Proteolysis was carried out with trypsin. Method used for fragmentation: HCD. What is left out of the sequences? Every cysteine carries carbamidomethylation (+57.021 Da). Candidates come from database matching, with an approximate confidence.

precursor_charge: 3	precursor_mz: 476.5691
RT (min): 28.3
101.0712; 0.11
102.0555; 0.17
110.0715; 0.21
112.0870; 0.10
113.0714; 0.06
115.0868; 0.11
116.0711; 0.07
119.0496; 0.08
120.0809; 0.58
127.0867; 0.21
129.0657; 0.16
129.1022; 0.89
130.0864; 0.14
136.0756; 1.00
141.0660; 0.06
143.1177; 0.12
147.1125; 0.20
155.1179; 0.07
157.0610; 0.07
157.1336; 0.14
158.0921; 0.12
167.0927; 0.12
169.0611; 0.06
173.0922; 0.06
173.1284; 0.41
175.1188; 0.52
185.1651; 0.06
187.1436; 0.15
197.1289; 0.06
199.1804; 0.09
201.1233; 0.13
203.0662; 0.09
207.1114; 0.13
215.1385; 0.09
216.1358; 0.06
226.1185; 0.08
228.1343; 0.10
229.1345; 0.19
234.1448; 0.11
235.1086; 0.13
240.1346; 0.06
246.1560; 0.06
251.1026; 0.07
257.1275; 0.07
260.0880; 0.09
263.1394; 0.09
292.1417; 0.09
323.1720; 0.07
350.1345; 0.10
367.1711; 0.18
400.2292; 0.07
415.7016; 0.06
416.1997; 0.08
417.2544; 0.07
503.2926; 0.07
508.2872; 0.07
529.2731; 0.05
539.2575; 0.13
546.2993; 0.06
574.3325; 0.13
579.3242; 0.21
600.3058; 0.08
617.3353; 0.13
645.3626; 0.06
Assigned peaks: 175.1188 y1 +R | 246.1560 y2 +A | 417.2544 y3 +K[Carbamyl] | 546.2993 y4 +E | 617.3353 y5 +A | 129.0657 b2 +AG | 228.1343 b3 +V | 158.0921 y1-NH3 | 400.2292 y3-NH3 | 529.2731 y4-NH3 | 600.3058 y5-NH3 | 101.0712 a2 | 350.1345 YAD internal | 102.0555 imm(E) | 112.0870 imm(R-NH3) | 136.0756 imm(Y)
Leading candidate: AGVYADYAAEK[Carbamyl]AR (prob. 0.90)
Theoretical neutral mass: 1426.6841 Da
Precursor mass error: +1.0 ppm
Bond coverage: 7 of 12
Observed mass: 1426.685 Da